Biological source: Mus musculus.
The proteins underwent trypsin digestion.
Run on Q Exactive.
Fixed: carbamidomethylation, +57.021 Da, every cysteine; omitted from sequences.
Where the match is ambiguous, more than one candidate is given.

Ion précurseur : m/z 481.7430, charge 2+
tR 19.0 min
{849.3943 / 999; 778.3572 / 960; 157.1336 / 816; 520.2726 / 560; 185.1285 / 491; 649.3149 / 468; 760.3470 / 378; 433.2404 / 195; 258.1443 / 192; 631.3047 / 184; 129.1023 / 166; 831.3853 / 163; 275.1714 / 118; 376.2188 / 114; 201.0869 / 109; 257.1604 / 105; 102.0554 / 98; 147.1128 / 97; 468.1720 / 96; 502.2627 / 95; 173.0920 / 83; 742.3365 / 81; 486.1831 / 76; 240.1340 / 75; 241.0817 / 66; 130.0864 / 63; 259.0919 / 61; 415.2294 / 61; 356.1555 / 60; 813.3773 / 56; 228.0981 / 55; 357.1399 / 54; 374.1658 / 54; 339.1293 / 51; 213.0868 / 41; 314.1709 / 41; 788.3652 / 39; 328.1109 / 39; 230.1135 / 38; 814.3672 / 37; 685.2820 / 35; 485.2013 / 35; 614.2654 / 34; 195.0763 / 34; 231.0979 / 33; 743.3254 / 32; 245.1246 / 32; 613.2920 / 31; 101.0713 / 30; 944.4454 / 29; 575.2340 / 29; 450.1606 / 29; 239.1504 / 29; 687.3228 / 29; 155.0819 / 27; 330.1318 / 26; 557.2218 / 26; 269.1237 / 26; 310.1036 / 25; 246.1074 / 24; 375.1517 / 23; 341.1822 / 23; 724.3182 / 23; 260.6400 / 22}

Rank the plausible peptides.
LAEESGTQK
Match confidence: near certain

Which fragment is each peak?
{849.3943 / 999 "y8+"; 778.3572 / 960 "y7+"; 157.1336 / 816 "a2+"; 520.2726 / 560 "y5+"; 185.1285 / 491 "b2+"; 649.3149 / 468 "y6+"; 760.3470 / 378 "y7-H2O+"; 433.2404 / 195 "y4+"; 258.1443 / 192 "y2-NH3+"; 631.3047 / 184 "y6-H2O+"; 129.1023 / 166 "y1-H2O+"; 831.3853 / 163 "y8-H2O+"; 275.1714 / 118 "y2+"; 376.2188 / 114 "y3+"; 201.0869 / 109 "internal AE"; 257.1604 / 105 "y2-H2O+"; 102.0554 / 98 "E immonium"; 147.1128 / 97 "y1+"; 468.1720 / 96 "n/a"; 502.2627 / 95 "y5-H2O+"; 173.0920 / 83 "internal AE-CO"; 742.3365 / 81 "n/a"; 486.1831 / 76 "n/a"; 240.1340 / 75 "n/a"; 241.0817 / 66 "internal EE-H2O"; 130.0864 / 63 "y1-NH3+"; 259.0919 / 61 "internal EE"; 415.2294 / 61 "y4-H2O+"; 356.1555 / 60 "n/a"; 813.3773 / 56 "n/a"; 228.0981 / 55 "internal SGT-H2O"; 357.1399 / 54 "n/a"; 374.1658 / 54 "internal SGTQ"; 339.1293 / 51 "n/a"; 213.0868 / 41 "n/a"; 314.1709 / 41 "b3+"; 788.3652 / 39 "n/a"; 328.1109 / 39 "n/a"; 230.1135 / 38 "internal TQ"; 814.3672 / 37 "n/a"; 685.2820 / 35 "n/a"; 485.2013 / 35 "n/a"; 614.2654 / 34 "n/a"; 195.0763 / 34 "n/a"; 231.0979 / 33 "internal EE-CO"; 743.3254 / 32 "n/a"; 245.1246 / 32 "n/a"; 613.2920 / 31 "n/a"; 101.0713 / 30 "Q immonium"; 944.4454 / 29 "n/a"; 575.2340 / 29 "n/a"; 450.1606 / 29 "n/a"; 239.1504 / 29 "n/a"; 687.3228 / 29 "n/a"; 155.0819 / 27 "n/a"; 330.1318 / 26 "internal AEE"; 557.2218 / 26 "n/a"; 269.1237 / 26 "n/a"; 310.1036 / 25 "n/a"; 246.1074 / 24 "internal SGT"; 375.1517 / 23 "internal ESGT"; 341.1822 / 23 "n/a"; 724.3182 / 23 "n/a"; 260.6400 / 22 "y5++"}

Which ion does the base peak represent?
That peak, m/z 849.3943, is y8+: the last 8 residues (AEESGTQK), charge 1+.

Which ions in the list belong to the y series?
y1, y2, y3, y4, y5, y6, y7 and y8.